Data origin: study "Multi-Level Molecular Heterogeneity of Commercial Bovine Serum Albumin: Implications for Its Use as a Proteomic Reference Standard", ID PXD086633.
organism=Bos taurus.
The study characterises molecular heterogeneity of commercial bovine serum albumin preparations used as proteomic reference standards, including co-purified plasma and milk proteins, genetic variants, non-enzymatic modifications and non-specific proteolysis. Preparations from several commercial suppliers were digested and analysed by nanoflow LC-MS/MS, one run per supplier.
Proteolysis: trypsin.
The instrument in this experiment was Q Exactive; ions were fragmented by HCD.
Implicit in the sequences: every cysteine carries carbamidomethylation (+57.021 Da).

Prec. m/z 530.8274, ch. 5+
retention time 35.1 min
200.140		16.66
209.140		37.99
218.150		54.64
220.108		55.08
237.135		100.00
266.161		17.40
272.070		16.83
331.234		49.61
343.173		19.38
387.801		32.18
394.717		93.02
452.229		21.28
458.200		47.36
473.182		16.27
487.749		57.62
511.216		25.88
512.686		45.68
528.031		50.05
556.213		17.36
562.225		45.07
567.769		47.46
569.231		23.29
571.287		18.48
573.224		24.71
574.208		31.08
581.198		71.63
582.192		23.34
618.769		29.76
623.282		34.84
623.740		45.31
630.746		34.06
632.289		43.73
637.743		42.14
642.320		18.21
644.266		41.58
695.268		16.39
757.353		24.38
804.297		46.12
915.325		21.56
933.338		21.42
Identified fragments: 218.150 (y2 +AK); 331.234 (y3 +L); 394.717 (y7(2+)); 452.229 (y8(2+) +D); 487.749 (y9(2+) +A); 567.769 (y10(2+) +C); 632.289 (y11(2+) +E); 237.135 (b2 +VH); 581.198 (b9(2+)); 387.801 (b9(3+)); 637.743 (b10(2+) +L); 200.140 (y2-H2O); 623.282 (y11-H2O(2+)); 209.140 (a2); 266.161 (HK internal); 343.173 (DRA internal); 458.200 (ADDR internal)
Best hit: VHKECCHGDLLECADDRADLAK plus a calcium ion in place of two protons (+37.947 Da), site not determined (low, 40%)
Precursor neutral mass: 2649.101 Da